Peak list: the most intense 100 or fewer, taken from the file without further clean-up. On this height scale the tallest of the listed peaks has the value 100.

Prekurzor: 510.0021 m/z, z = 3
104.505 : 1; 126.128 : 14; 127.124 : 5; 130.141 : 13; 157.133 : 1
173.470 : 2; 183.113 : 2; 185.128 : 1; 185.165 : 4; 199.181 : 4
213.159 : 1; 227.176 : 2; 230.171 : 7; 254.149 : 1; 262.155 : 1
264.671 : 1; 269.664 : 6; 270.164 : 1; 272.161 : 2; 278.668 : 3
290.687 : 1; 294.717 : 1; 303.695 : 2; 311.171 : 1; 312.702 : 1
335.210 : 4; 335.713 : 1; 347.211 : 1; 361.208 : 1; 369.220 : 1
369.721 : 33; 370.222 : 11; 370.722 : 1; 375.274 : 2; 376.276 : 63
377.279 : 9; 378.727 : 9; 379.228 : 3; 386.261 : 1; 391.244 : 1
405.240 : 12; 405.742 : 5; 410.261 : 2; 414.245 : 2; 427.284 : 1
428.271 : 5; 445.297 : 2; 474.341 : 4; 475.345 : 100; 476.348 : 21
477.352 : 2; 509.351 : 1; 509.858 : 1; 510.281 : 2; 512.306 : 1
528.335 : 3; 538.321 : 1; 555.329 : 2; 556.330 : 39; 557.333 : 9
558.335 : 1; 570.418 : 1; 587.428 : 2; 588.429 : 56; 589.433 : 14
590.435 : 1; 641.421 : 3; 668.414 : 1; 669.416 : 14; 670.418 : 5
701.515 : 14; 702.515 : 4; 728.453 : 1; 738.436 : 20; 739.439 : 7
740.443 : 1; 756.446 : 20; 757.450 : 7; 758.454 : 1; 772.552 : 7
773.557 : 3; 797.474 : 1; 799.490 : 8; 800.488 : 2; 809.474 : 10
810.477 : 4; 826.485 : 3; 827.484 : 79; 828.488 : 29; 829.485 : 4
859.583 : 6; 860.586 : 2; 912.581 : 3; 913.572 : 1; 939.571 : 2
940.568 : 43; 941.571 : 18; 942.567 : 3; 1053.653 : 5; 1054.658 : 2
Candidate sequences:
1. (tmt)-PTQISALLVK(tmt) (prob. 0.99)
Modifications: a TMT 6/10/11-plex tag on the N-terminus and a TMT 6/10/11-plex tag on K10 | Calculated mass: 1526.9802 Da | Mass error: +2.8 ppm | Cleavages seen: 8 of 9 | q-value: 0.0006 | Species: Chlamydomonas reinhardtii | Observed mass: 1526.984 Da
Fragment matches:
126.128	tag reporter
127.124	tag reporter
130.141	tag reporter
157.133	AL-CO internal
185.128	AL internal
185.165	LV-CO internal
199.181	LL-CO internal
213.159	LV internal
227.176	LL internal
230.171	cleaved tag
254.149	ISA-H2O internal
272.161	ISA internal
294.717	y3++
376.276	y1
377.279	y1 13C
410.261	b2-H2O
428.271	b2
475.345	y2
476.348	y2 13C
477.352	y2 13C2
528.335	a3
538.321	b3-H2O
556.330	b3
557.333	b3 13C
558.335	b3 13C2
570.418	y3-H2O
588.429	y3
589.433	y3 13C
590.435	y3 13C2
641.421	a4
669.416	b4
670.418	b4 13C
701.515	y4
702.515	y4 13C
728.453	a5
738.436	b5-H2O
739.439	b5-H2O 13C
740.443	b5-H2O 13C2
756.446	b5
757.450	b5 13C
758.454	b5 13C2
772.552	y5
773.557	y5 13C
799.490	a6
800.488	a6 13C
809.474	b6-H2O
810.477	b6-H2O 13C
827.484	b6
828.488	b6 13C
829.485	b6 13C2
859.583	y6
860.586	y6 13C
940.568	b7
941.571	b7 13C
942.567	b7 13C2
1053.653	b8
1054.658	b8 13C

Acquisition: Organism: Chlamydomonas reinhardtii. Recorded for this sample: material: extracellular vesicles from culture medium. The digestion used trypsin. Mass spectrometer: Orbitrap Fusion. Fragmentation method: HCD.